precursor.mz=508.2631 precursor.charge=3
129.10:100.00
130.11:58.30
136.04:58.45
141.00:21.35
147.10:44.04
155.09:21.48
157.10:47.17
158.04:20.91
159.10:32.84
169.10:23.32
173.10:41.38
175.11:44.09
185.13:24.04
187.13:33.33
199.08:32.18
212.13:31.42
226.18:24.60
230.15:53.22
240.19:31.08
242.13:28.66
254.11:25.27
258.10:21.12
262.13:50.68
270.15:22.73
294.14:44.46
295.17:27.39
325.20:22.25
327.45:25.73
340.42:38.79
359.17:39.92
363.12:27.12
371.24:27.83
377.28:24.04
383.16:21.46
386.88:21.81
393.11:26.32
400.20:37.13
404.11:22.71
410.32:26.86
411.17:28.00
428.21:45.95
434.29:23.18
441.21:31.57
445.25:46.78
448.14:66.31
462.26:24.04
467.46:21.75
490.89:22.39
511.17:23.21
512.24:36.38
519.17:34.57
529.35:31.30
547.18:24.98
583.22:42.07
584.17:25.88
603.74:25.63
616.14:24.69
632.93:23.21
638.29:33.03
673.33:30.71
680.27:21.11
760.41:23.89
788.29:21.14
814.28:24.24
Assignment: KLWTQEGPAAFM(+15.99)K, very strong
Mods: oxidation on M12 | Formula: C70H107N17O19S | Calculated monoisotopic mass: 1521.7650 Da | Error: +1.6 ppm | Observed mass: 1521.767 Da
Peak assignments:
129.10  y1-H2O
147.10  y1
159.10  W immonium
242.13  b2
294.14  y2
400.20  a3
410.32  b3-H2O
428.21  b3
441.21  y3
512.24  y4
529.35  b4
583.22  y5

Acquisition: The biological material was derived from Mus musculus. Conditions of this sample: material: spinal cord lysate; extract: SDS-PAGE gel slice, in-gel trypsin digest. Run on Orbitrap Fusion Lumos. Fragment m/z values are accurate only to about 0.5.